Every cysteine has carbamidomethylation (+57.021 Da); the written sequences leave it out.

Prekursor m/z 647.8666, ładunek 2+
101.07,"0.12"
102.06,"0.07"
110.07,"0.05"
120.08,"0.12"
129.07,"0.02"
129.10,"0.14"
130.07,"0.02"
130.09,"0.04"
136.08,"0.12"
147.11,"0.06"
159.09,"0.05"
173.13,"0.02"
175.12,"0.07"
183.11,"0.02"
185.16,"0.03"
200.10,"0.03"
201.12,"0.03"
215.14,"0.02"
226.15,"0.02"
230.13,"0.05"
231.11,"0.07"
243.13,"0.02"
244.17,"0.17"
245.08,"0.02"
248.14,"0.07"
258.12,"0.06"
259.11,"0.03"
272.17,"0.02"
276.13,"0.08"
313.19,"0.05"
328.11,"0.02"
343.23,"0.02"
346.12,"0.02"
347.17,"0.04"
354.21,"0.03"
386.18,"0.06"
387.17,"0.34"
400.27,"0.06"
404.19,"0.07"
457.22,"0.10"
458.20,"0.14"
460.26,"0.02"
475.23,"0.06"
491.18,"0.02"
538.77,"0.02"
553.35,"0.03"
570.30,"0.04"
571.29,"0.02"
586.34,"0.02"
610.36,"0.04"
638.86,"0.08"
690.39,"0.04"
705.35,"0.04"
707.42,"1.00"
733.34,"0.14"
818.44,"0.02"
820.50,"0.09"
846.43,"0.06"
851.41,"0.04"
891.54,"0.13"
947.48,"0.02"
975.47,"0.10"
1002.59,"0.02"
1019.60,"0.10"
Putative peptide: QFQALPGPPALR
Reliability: high
Mods: none
Formula: C60H95N17O15
Intensity explained: 64%
Cleavages seen: 7 of 11
Protein: Stabilizer of axonemal microtubules 5 (SAXO5, Q8NA69)
Ions assigned: a1 at 101.07; F immonium at 120.08; y1 at 175.12; internal QA at 200.10; a2 at 248.14; b2-H2O at 258.12; b2-NH3 at 259.11; b2 at 276.13; internal QAL at 313.19; internal FQA at 347.17; y7 2+ at 354.21; b3-H2O at 386.18; b3-NH3 at 387.17; b3 at 404.19; b4-H2O at 457.22; b4-NH3 at 458.20; internal FQAL at 460.26; b4 at 475.23; y5 at 553.35; b5-H2O at 570.30; y6 at 610.36; precursor-H2O 2+ at 638.86; y7-NH3 at 690.39; y7 at 707.42; y8 at 820.50; y9 at 891.54; y10 at 1019.60

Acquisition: Derived from Homo sapiens. The sample: material: ejaculated spermatozoa. Protease for the digest: trypsin. The technique used to fragment the peptides was HCD.